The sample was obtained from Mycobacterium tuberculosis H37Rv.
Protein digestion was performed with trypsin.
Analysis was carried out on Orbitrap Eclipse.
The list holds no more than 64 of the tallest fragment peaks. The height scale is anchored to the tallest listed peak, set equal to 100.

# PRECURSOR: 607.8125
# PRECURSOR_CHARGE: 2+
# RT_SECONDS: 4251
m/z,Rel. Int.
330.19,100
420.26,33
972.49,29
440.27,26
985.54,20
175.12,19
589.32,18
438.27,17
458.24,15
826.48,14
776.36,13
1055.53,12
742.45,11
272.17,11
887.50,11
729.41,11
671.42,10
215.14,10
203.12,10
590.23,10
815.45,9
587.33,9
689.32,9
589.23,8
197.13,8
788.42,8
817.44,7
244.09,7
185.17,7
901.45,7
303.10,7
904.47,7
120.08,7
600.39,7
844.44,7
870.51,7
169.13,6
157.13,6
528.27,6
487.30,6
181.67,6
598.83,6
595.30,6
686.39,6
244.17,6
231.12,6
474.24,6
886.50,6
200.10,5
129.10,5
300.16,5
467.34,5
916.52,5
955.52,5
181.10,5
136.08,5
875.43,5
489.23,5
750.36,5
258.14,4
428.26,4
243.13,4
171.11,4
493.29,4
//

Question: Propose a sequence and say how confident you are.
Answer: {"ELAGDATVWPR": "secure, 99%"}

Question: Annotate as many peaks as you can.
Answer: y1 = 175.12, a2 = 215.14, b2 = 243.13, y2 = 272.17, y3 = 458.24, y6 = 729.41, y7 = 844.44, y8 = 901.45, y9 = 972.49

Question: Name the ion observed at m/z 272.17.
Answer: m/z 272.17 is labelled y2, which refers to the last 2 residues (PR), charge 1+.

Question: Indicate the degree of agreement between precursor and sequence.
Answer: m/z (calc) = 607.8118; error = +1.1 ppm.

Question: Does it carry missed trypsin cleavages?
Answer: Zero missed sites.

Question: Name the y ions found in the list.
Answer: y1, y2, y3, y6, y7, y8 and y9.